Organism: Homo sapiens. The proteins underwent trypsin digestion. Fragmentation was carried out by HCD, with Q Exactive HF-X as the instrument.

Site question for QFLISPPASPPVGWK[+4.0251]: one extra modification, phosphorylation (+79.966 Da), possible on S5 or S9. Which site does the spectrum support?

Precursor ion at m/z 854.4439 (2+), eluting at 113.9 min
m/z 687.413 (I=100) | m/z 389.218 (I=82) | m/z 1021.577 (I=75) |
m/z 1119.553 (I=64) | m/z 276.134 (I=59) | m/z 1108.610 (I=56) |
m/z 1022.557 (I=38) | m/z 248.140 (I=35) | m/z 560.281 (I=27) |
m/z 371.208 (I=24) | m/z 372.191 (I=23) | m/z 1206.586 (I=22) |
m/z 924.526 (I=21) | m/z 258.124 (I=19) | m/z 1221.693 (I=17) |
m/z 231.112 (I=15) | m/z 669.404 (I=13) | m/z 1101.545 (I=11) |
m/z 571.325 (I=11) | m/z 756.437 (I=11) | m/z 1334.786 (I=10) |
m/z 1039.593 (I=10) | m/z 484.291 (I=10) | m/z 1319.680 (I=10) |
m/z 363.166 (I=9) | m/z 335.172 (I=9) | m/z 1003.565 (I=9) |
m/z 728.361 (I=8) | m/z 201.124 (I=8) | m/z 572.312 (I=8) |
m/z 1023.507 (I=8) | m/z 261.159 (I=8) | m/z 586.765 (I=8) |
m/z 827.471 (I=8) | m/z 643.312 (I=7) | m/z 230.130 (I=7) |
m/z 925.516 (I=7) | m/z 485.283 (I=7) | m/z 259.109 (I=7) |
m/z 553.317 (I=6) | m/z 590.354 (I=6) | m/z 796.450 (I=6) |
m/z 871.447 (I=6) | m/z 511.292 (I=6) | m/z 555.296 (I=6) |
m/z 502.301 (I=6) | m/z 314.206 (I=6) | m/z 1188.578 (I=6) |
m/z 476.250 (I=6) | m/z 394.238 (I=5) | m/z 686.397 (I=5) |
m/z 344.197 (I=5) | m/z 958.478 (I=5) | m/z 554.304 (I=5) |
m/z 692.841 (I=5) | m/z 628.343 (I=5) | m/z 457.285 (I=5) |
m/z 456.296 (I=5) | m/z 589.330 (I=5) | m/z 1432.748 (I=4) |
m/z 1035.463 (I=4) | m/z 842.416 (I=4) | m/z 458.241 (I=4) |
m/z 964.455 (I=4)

When tested against y10²⁺ at 560.281, b5 at 589.330 and y10 at 1119.553, the placement at S9 holds and the placement at S5 does not. Modified at S9: QFLISPPAS[+79.9663]PPVGWK[+4.0251].

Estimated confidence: 99%
Peak labels:
201.124  int. IS
248.140  a2
258.124  b2-H2O
259.109  b2-NH3
261.159  int. FL
276.134  b2
314.206  int. LIS
371.208  b3-H2O
372.191  b3-NH3
389.218  b3
394.238  y3
484.291  b4-H2O
502.301  b4
511.292  y10-H3PO4²⁺
560.281  y10²⁺
571.325  b5-H2O
572.312  b5-NH3
589.330  b5
590.354  y5
687.413  y6
756.437  y7-H3PO4
827.471  y8-H3PO4
924.526  y9-H3PO4
1021.577  y10-H3PO4
1101.545  y10-H2O
1108.610  y11-H3PO4
1119.553  y10
1188.578  y11-H2O
1206.586  y11
1221.693  y12-H3PO4
1319.680  y12
1334.786  y13-H3PO4
1432.748  y13